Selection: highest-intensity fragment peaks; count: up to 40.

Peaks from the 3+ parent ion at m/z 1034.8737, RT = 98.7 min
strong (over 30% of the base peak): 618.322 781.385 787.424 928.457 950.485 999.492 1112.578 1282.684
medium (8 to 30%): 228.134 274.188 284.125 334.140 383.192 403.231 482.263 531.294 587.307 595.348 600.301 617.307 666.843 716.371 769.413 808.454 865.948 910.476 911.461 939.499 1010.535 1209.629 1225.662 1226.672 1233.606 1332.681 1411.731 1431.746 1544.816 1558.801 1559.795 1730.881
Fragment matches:
mz,ion
274.188,y2 +VR
403.231,y3 +E
531.294,y4 +Q
618.322,y5 +S
781.385,y6 +Y
928.457,y7 +F
999.492,y8 +A
1112.578,y9 +L
1225.662,y10 +I
1282.684,y11 +G
1411.731,y12 +E
1558.801,y13 +F
587.307,b5
787.424,b7 +TV
950.485,b8 +Y
1233.606,b11 +PAD
617.307,b11++
1332.681,b12 +V
666.843,b12++
1431.746,b13 +V
716.371,b13++
1544.816,b14 +L
769.413,b7-H2O
284.125,PAD internal
334.140,FEG internal
383.192,PADV internal
482.263,PADVV internal
595.348,PADVVL internal
1226.672,y10 iso1
1559.795,y13 iso1
Top hit: KEETVTVYPADVVLFEGILAFYSQEVR (confident)
Modified residues: none
Chemical formula: C144H220N32O44
Monoisotopic mass: 3101.5961 Da
Precursor mass error: +1.0 ppm
Intensity explained: 89%
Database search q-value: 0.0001
Protein's organism: Homo sapiens
Neutral mass: 3101.599 Da
Residues whose order the peaks leave open: K1-V5, T6-V7, P9-D11, V26-R27

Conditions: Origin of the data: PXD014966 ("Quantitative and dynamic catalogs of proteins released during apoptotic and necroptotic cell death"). Biological source: Homo sapiens. The study maps proteins released by human myeloid cells undergoing TNF-induced apoptosis or necroptosis using label-free proteomics in time-course experiments. These runs are total proteomes of cells treated with vehicle, a caspase inhibitor, or TNF plus a SMAC mimetic for 1 to 7 hours. The sample: time: 7 h; method: label-free. Proteins were cut into peptides with trypsin. Which fragmentation method? HCD.